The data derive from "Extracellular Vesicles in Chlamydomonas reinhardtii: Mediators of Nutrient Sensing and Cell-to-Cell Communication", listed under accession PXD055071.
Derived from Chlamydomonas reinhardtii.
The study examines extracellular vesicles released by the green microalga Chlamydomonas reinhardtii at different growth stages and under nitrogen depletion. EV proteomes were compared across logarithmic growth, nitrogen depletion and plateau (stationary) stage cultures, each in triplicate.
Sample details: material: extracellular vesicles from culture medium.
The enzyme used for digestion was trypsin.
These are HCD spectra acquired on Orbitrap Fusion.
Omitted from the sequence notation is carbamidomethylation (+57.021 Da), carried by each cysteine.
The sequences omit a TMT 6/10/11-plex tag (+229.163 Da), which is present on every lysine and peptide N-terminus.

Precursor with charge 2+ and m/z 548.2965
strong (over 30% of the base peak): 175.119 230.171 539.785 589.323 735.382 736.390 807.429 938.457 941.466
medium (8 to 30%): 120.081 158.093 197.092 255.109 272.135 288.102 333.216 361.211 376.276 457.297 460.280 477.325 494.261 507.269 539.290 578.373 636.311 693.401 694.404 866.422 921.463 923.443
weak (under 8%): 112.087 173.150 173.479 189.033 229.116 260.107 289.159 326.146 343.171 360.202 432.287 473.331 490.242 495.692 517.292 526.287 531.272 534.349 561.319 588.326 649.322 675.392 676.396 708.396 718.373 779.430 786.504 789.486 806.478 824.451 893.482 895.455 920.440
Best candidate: MVEFANR [99%]
PTMs: only the fixed ones | Monoisotopic mass: 1094.5746 Da | Bond coverage: 6 of 6 | Residues whose order the peaks leave open: none
Fragment matches: b3 at 589.323; b4 at 736.390; y1 at 175.119; tag ion at 230.171; b5 at 807.429; y6 at 735.382; prec-NH3^2 at 539.785; y4 at 507.269; b6 at 921.463; b1 at 361.211; b2 at 460.280; y2-NH3 at 272.135; immonium F at 120.081; y5 at 636.311; prec-H2O^2 at 539.290; a1 at 333.216; y1-NH3 at 158.093; a4 at 708.396; immonium R-NH3 at 112.087; a6 at 893.482; y4-NH3 at 490.242; y3-NH3 at 343.171; a5 at 779.430; a2 at 432.287; y3 at 360.202; y2 at 289.159